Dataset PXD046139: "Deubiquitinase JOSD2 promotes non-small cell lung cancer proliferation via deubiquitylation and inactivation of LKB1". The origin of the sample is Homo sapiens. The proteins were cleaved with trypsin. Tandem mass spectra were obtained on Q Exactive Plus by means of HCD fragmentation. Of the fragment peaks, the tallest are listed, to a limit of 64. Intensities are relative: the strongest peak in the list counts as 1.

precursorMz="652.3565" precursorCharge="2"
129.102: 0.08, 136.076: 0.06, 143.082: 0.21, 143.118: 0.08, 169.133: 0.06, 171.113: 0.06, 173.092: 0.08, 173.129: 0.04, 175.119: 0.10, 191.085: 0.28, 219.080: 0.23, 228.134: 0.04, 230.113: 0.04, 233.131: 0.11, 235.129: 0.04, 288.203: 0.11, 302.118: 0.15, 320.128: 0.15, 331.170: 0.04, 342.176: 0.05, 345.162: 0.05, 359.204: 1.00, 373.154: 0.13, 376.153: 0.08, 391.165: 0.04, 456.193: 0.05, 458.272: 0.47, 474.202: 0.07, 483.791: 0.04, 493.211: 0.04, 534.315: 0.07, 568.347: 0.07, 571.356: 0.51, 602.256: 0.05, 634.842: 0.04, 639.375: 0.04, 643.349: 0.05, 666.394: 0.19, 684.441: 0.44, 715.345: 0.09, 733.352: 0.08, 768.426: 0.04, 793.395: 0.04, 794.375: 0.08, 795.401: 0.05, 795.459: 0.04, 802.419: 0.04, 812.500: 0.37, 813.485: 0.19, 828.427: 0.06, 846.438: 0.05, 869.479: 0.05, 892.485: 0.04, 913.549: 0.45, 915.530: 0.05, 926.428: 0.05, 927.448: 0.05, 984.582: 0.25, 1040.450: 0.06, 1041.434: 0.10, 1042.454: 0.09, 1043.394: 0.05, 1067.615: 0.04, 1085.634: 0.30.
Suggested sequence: SMTATQLLVPSR [99%]
Molecular formula: C55H98N16O18S
Theoretical neutral mass: 1302.6966 Da
Precursor error: +1.4 ppm
Matched intensity: 69%
Bonds covered: 9 of 11
Protein match: RNA-binding protein 39 (RBM39, Q14498)
Residues: 518-529
Protein's organism: Homo sapiens
Specificity: one end was not made by the enzyme
Order not shown by the fragments: S1-M2, P10-S11
Fragment ions: 173.092 (int. TA), 175.119 (y1), 191.085 (a2), 219.080 (b2), 230.113 (int. TQ), 302.118 (b3-H2O), 320.128 (b3), 342.176 (y3-NH3), 359.204 (y3), 373.154 (b4-H2O), 391.165 (b4), 458.272 (y4), 474.202 (b5-H2O), 483.791 (y9-H2O^2+), 534.315 (y10-H2O^2+), 571.356 (y5), 602.256 (b6-H2O), 643.349 (p-H2O^2+), 684.441 (y6), 715.345 (b7-H2O), 733.352 (b7), 812.500 (y7), 828.427 (b8-H2O), 846.438 (b8), 913.549 (y8), 984.582 (y9), 1067.615 (y10-H2O), 1085.634 (y10)